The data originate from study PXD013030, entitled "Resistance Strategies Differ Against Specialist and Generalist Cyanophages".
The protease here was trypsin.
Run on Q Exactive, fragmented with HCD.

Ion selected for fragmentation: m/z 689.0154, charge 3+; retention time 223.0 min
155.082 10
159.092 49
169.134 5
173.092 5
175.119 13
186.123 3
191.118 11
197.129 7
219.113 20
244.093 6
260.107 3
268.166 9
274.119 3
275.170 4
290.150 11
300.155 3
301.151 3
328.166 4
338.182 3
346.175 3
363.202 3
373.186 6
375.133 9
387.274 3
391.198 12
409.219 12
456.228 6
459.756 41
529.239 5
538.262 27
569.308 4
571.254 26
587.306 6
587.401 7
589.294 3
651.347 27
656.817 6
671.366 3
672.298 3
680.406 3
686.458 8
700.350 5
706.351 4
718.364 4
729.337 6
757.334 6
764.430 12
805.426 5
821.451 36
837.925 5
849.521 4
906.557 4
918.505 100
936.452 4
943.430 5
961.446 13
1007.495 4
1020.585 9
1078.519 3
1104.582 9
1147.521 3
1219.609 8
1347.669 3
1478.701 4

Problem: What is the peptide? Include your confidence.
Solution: FAATPVMQDWPGLIEAYR (high)

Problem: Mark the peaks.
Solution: [(175.119, "y1"), (338.182, "y2"), (409.219, "y3"), (538.262, "y4"), (651.347, "y5"), (764.430, "y6"), (821.451, "y7"), (918.505, "y8"), (459.756, "y8++"), (1104.582, "y9"), (1219.609, "y10"), (1347.669, "y11"), (1478.701, "y12"), (837.925, "y14++"), (219.113, "b2"), (290.150, "b3"), (391.198, "b4"), (718.364, "b7"), (961.446, "b9"), (1147.521, "b10"), (373.186, "b4-H2O"), (569.308, "b6-H2O"), (700.350, "b7-H2O"), (943.430, "b9-H2O"), (191.118, "a2"), (363.202, "a4"), (155.082, "internal PG"), (169.134, "internal PV-CO"), (173.092, "internal AT"), (197.129, "internal PV"), (244.093, "internal QD"), (260.107, "internal MQ"), (268.166, "internal PGL"), (375.133, "internal MQD"), (456.228, "internal PVMQ"), (571.254, "internal PVMQD"), (757.334, "internal PVMQDW"), (159.092, "imm W")]

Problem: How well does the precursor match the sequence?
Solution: The error is +5.1 ppm, given a calculated m/z of 689.0119.

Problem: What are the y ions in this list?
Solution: y1, y2, y3, y4, y5, y6, y7, y8, y9, y10, y11, y12 and y14.

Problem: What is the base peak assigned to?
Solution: The annotation at m/z 918.505 is y8, which stands for the last 8 residues (PGLIEAYR), charge 1+.